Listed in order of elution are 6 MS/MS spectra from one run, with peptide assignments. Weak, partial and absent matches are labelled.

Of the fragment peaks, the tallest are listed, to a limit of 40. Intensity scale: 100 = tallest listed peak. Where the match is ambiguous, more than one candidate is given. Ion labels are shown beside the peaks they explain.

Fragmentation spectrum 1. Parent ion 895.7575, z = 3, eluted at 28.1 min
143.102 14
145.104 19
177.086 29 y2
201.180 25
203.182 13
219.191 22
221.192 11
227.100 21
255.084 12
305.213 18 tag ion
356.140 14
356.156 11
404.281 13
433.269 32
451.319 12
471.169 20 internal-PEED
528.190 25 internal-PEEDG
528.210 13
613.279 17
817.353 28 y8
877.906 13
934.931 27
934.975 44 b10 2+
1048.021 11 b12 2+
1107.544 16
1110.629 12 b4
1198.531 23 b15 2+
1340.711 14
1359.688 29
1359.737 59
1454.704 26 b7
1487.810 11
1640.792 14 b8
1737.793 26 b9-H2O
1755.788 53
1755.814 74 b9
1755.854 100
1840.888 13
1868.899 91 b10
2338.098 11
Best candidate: [iTRAQ8plex]-K[iTRAQ8plex]EEDDDNWDLPEEDGLSA
Conf.: 90%
Bond coverage: 8 of 17

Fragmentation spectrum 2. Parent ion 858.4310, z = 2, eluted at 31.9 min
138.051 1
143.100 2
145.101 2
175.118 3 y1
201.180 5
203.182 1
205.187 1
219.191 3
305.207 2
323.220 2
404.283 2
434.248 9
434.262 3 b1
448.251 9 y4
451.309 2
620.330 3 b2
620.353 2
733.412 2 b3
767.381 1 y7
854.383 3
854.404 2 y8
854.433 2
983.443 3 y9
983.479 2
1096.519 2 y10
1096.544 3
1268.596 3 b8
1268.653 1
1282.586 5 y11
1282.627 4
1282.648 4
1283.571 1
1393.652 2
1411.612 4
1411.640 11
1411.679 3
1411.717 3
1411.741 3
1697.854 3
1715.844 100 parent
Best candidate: [iTRAQ8plex]-EWLESGFDSVSR
Conf.: 99%
Bond coverage: 7 of 11

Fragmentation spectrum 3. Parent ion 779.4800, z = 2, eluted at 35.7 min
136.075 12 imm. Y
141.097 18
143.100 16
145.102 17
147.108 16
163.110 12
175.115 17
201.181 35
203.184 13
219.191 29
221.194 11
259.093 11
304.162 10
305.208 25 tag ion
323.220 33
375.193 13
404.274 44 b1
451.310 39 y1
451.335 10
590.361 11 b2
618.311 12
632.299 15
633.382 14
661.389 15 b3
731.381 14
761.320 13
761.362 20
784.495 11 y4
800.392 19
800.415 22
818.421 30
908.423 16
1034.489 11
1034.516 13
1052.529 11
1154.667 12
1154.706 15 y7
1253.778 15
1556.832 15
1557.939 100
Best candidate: [iTRAQ8plex]-VWAIGYLK[iTRAQ8plex]
Conf.: 99%
Bond coverage: 5 of 7

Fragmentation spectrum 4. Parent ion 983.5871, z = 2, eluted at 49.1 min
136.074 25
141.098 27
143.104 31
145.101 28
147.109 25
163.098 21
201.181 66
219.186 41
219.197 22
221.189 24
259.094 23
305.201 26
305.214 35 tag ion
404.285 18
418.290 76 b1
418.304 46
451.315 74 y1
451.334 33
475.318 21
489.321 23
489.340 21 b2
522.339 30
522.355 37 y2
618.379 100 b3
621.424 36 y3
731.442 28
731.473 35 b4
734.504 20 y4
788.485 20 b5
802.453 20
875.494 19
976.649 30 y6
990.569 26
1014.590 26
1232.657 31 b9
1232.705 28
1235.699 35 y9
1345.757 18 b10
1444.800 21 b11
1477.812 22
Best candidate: [iTRAQ8plex]-LAEIGSDIELVAK[iTRAQ8plex]
Conf.: 99%
Bond coverage: 10 of 12
Protein: Phospholipase A-2-activating protein (Ahy_B03g068150, A0A445A8S8)

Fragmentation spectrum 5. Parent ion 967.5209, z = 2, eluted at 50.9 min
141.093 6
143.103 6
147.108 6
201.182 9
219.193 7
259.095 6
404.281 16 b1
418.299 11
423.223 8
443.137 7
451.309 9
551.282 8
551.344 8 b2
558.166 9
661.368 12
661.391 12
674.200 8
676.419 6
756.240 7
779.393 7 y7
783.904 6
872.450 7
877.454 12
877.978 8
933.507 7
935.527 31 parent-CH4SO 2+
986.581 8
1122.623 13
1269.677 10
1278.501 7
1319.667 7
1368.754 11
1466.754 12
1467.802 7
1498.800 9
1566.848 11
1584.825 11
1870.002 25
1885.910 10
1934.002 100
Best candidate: [iTRAQ8plex]-VFGEFGTITSAVVM[Oxidation]R
Conf.: 60%

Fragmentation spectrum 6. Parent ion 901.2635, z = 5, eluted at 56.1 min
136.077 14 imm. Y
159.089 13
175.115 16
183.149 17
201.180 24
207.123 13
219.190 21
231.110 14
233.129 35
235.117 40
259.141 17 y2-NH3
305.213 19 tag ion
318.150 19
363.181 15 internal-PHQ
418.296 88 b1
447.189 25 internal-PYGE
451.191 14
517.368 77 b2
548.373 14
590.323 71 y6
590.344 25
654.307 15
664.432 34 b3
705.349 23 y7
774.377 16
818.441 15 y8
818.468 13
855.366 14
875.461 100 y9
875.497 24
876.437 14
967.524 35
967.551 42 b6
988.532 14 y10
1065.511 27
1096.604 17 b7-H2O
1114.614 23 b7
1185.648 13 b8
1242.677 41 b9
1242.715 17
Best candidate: [iTRAQ8plex]-IVFTSDFAGISAEPISNPHQYQPYGEIFTIGLDGSGLTR
Conf.: 90%
Bond coverage: 12 of 38
Protein: Dipeptidylpeptidase IV N-terminal domain-containing protein (Ahy_A08g038268, A0A445BT13)

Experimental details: The material is from Arachis hypogaea. For digestion, trypsin was used. Analysis was carried out on TripleTOF 5600.